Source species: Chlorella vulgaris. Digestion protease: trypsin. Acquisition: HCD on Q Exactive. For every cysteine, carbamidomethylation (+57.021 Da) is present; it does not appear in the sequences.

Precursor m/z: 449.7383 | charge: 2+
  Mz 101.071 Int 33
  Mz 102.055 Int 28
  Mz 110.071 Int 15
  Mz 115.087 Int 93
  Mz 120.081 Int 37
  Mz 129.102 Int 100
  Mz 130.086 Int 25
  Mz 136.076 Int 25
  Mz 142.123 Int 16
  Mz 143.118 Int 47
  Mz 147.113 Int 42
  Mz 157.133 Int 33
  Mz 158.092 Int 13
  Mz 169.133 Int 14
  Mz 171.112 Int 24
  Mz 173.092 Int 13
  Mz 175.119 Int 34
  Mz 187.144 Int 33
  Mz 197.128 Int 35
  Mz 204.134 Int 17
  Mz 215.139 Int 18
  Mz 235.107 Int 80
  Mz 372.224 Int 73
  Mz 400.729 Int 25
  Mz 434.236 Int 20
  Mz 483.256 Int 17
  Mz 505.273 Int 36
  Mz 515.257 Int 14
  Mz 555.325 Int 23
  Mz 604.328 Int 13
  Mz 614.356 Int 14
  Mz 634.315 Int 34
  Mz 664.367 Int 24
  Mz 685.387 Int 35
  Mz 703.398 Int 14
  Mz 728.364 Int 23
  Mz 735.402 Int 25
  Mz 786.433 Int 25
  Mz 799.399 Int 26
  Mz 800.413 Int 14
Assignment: VAGM(ox)TYLK, probability 0.90
Mods: oxidation on M4 | Chemical formula: C40H67N9O12S | Monoisotopic mass: 897.4630 Da | Explained intensity: 29% | Backbone bonds with an ion: 3 of 7 | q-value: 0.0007 | Source protein: ATP synthase subunit epsilon, mitochondrial (D9Q98_004778, A0A9D4TQD6) | Organism: Chlorella vulgaris | Measured neutral mass: 897.462 Da
Fragment ions: 129.102 [y1-H2O], 130.086 [y1-NH3], 136.076 [immonium Y], 143.118 [a2], 147.113 [y1], 171.112 [b2], 664.367 [y6-CH4SO], 728.364 [y6], 735.402 [y7-CH4SO], 799.399 [y7]